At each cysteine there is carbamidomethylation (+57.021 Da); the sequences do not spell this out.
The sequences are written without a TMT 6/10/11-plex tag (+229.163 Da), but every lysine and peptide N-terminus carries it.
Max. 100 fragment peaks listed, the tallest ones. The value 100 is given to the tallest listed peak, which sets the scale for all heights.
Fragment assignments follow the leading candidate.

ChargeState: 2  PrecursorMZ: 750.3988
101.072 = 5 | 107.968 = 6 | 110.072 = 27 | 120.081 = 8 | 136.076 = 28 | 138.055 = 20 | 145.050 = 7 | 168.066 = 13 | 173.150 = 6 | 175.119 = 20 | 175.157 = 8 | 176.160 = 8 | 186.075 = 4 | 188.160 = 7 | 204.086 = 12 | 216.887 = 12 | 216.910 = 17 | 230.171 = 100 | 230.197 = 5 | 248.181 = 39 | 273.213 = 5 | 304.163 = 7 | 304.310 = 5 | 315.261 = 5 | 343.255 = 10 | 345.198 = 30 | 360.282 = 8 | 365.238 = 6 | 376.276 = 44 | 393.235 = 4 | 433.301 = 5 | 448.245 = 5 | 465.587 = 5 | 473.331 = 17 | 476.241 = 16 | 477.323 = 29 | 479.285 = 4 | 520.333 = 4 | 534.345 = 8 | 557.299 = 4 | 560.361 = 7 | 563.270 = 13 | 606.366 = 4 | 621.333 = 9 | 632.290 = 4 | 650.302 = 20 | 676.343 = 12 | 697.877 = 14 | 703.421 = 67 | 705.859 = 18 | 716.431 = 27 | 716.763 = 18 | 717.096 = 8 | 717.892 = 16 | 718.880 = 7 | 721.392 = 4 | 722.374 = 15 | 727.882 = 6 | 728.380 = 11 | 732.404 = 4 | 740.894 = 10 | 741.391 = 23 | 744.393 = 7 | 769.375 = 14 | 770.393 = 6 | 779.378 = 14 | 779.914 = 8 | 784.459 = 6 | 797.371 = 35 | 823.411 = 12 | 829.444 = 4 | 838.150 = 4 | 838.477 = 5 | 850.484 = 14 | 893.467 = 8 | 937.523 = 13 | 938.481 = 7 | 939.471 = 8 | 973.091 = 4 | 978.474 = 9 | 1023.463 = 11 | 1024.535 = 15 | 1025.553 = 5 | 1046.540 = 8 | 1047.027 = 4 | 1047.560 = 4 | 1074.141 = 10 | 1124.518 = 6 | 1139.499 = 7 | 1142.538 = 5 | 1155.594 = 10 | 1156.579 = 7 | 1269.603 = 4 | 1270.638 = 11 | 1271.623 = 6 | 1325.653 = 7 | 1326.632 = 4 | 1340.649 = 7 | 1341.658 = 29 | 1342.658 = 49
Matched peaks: 376.276 (y1 +K), 477.323 (y2 +T), 606.366 (y3 +E), 703.421 (y4 +P), 850.484 (y5 +F), 937.523 (y6 +S), 1155.594 (y8 +MS), 345.198 (b1 +D), 476.241 (b2 +M), 563.270 (b3 +S), 650.302 (b4 +S), 797.371 (b5 +F), 1023.463 (b7 +PE), 1124.518 (b8 +T), 632.290 (b4-H2O), 448.245 (a2), 769.375 (a5), 741.391 (prec-H2O 2+), 120.081 (imm F), 230.171 (whole tag)
Peptide call: DMSSFPETK
ID confidence: 0.99
Runners-up: n/a
PTMs: only the fixed ones | Monoisotopic mass: 1498.7743 Da | Matched intensity: 36% | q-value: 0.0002 | Organism: Rattus norvegicus | Order not fixed by the main ion series: none

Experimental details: The material is from Rattus norvegicus. Conditions of this sample: material: adenohypophysis; multiplexed conditions: negative control and GnRH (gonadorelin) treated. Protein cleavage by trypsin. Spectra were acquired by HCD fragmentation; the instrument was Q Exactive HF.